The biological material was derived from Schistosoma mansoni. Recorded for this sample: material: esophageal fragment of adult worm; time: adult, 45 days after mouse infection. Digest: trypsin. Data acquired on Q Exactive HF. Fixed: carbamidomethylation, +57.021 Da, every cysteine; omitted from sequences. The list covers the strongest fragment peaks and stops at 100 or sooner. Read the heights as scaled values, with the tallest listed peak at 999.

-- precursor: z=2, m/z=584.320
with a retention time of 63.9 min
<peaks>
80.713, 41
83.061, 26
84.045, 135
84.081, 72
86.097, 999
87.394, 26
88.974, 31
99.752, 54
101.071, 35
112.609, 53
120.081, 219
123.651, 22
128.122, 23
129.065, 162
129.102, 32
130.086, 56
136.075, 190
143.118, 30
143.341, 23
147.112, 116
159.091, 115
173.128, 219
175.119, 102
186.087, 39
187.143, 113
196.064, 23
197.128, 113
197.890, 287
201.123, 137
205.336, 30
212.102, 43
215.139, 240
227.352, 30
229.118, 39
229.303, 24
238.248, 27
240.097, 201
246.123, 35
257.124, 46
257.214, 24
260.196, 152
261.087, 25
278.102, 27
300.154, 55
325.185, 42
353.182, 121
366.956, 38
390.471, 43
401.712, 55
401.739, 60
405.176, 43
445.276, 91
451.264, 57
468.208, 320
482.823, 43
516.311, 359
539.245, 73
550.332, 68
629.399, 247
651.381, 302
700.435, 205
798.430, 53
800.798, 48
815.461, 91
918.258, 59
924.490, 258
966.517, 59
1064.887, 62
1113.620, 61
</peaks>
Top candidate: [-17.0265]-QQLDALAGQLK, very high, 99%
Monoisotopic mass: 1166.6295 Da
Intensity explained: 53%
Cleavages seen: 8 of 10
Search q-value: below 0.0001
Order not shown by the fragments: Q1-Q2, G8-Q9
What each peak is: y1 = 147.112; y2 = 260.196; y4 = 445.276; y5 = 516.311; y6 = 629.399; y7 = 700.435; y8 = 815.461; b2 = 240.097; b3 = 353.182; b4 = 468.208; b5 = 539.245; y1-H2O = 129.102; y1-NH3 = 130.086; y8-NH3 = 798.430; a1 = 84.045; a2 = 212.102; a3 = 325.185; AG internal = 129.065; GQ internal = 186.087; LD-CO internal = 201.123; LD internal = 229.118; AGQ internal = 257.124; LDA internal = 300.154; Imm-K-NH3 = 84.081; Imm-L/I = 86.097; Imm-Q = 101.071